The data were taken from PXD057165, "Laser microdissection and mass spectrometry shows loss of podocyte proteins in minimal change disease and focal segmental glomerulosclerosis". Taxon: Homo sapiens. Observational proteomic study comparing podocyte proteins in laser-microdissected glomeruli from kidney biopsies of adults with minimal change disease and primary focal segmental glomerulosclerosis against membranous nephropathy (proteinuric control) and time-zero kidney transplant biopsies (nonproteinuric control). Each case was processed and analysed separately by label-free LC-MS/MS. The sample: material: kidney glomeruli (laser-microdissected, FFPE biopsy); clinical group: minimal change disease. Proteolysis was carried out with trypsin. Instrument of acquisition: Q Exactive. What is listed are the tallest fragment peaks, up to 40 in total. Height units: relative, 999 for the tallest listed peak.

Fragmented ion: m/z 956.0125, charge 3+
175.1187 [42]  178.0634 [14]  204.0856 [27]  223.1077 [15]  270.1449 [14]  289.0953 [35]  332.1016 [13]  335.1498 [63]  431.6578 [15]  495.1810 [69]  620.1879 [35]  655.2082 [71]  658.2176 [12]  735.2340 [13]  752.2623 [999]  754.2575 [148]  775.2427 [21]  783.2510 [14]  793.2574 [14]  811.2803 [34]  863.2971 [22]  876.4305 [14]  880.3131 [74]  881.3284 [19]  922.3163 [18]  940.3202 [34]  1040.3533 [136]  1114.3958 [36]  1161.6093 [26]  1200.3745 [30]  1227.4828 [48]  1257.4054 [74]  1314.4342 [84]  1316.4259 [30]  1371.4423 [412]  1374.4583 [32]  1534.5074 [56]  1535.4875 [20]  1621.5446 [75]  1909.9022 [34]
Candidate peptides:
* TGSC[Carbamidomethyl]C[Carbamidomethyl]GSTFSSLSYGGGC[Carbamidomethyl]C[Carbamidomethyl]QPC[Carbamidomethyl]C[Carbamidomethyl]C[Carbamidomethyl]R [firm, 99%]
Elemental formula: C108H168N36O42S7
Calculated monoisotopic mass: 2865.0162 Da
Precursor error: -0.2 ppm
Intensity explained: 83%
Backbone bonds with an ion: 14 of 24
Precursor neutral mass: 2865.016 Da
Assigned peaks: 752.2623 (y_5), 1371.4423 (y_11), 1040.3533 (y_7), 1314.4342 (y_10), 1621.5446 (y_13), 1257.4054 (y_9), 880.3131 (y_6), 655.2082 (y_4), 495.1810 (y_3), 335.1498 (y_2), 1534.5074 (y_12), 1227.4828 (b_12-H2O), 175.1187 (y_1), 1114.3958 (b_11-H2O), 289.0953 (int(C[Carbamidomethyl]Q)), 811.2803 (b_8), 940.3202 (b_9-H2O), 1200.3745 (y_8), 863.2971 (y_6-NH3), 793.2574 (b_8-H2O), 332.1016 (int(GGGC[Carbamidomethyl])), 735.2340 (y_5-NH3)